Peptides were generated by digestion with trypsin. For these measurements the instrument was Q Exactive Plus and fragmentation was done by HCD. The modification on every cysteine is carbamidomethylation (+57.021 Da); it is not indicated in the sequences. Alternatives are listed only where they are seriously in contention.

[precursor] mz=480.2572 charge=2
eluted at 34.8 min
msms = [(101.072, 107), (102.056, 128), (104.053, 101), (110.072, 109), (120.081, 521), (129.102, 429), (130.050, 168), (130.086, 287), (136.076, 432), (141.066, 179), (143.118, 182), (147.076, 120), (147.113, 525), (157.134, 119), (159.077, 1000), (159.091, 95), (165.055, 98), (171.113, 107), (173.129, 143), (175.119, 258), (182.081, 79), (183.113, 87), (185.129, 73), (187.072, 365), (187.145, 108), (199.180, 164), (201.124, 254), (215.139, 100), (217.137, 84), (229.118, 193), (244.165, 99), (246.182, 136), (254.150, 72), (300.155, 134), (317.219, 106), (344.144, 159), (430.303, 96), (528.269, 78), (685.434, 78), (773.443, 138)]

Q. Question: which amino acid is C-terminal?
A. Lysine, K.

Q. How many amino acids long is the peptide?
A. Residue count: 9.

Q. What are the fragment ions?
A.
mz,ion
129.102,y1-H2O
130.086,y1-NH3
147.113,y1
159.077,a2
187.072,b2
246.182,y2
300.155,int ADL
317.219,y3
344.144,int DLD
430.303,y4
773.443,y7

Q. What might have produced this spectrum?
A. DADLDLAVK
Est. probability: 99%

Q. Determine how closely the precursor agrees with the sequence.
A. The theoretical m/z is 480.2558, which gives an error of +2.8 ppm.

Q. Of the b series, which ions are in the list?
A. b2.

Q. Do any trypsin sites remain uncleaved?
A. None.

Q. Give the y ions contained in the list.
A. y1, y2, y3, y4 and y7.